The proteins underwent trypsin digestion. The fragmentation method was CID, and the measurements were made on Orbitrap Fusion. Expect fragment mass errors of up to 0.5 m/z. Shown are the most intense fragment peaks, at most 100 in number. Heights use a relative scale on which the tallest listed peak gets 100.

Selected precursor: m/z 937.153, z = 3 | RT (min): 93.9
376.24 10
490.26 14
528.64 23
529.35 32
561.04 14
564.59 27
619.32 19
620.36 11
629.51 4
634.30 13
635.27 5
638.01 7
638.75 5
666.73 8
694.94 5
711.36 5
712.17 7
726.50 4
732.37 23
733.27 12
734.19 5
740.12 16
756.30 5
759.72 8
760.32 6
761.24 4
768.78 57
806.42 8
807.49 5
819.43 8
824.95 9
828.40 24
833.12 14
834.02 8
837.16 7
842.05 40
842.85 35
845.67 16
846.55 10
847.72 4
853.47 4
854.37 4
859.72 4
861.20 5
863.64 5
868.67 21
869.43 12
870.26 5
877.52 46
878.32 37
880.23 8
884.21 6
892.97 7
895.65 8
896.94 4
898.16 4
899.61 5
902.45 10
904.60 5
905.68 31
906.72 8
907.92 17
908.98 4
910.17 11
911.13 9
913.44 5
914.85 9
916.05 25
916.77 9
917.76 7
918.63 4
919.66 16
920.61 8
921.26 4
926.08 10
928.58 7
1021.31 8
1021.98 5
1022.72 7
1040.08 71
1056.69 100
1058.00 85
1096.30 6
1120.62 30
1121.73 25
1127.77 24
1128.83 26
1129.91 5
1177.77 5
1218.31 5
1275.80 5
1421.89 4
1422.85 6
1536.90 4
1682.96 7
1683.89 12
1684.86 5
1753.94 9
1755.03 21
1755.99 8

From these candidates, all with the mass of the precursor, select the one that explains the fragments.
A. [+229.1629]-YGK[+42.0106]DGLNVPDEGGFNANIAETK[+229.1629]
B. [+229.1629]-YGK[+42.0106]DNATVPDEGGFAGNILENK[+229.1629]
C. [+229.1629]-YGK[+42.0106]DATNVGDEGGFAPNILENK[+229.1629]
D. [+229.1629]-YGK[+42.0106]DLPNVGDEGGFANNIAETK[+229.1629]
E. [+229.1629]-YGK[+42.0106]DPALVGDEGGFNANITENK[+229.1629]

Option: C; peptide: [+229.1629]-YGK[+42.0106]DATNVGDEGGFAPNILENK[+229.1629].

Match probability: 99%
Fragment assignments: 1056.69 (y7) | 768.78 (b13++) | 877.52 (b15++) | 842.05 (b14++) | 1120.62 (b8) | 564.59 (y8++) | 1121.73 (b8 iso1) | 1127.77 (y8) | 732.37 (y4) | 868.67 (b15-H2O++) | 619.32 (y3) | 740.12 (b12++) | 845.67 (y5 or y14++) | 561.04 (b8++) | 490.26 (y2) | 833.12 (b14-H2O++) | 733.27 (y4 iso1) | 926.08 (b16++) | 376.24 (y1) | 1753.94 (b15) | 806.42 (b5) | 1682.96 (b14) | 711.36 (b11++) | 694.94 (y11++) | 807.49 (b5 iso1) | 1177.77 (b9) | 1421.89 (b11)